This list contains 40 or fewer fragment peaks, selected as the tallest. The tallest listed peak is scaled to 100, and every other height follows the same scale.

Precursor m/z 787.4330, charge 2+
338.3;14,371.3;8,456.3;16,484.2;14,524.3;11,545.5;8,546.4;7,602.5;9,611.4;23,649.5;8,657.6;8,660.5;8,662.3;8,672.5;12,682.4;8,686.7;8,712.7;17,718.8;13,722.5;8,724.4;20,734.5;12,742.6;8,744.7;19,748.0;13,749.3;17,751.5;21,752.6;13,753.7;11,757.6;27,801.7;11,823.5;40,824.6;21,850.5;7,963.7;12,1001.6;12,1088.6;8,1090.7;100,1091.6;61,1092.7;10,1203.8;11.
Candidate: LAGELPAVVLSADYR (confidence 0.50); LAGEIPAVVLSADYR (confidence 0.50)
The sequence fits with Ile and with Leu.
Precursor neutral mass: 1572.851 Da
Assignments, assuming the first: {"y2": 338.3, "b4": 371.3, "a5": 456.3, "b5": 484.2, "y4": 524.3, "y11^2+": 602.5, "y5": 611.4, "y13-H2O^2+": 686.7, "y6": 724.4, "b8": 751.5, "b8 iso1": 752.6, "y7": 823.5, "y7 iso1": 824.6, "b9": 850.5, "b10": 963.7, "y10": 1090.7, "y10 iso1": 1091.6, "y11": 1203.8}

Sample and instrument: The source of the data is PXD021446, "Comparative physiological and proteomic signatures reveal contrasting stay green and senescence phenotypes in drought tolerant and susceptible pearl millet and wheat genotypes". The study's record names Triticum aestivum and [Pennisetum] glaucum subsp. monodii. Proteins were subjected to digestion with trypsin. MS instrument: LTQ Orbitrap Elite | fragmentation: CID. Fragment masses are of low resolution, good to about 0.5 m/z.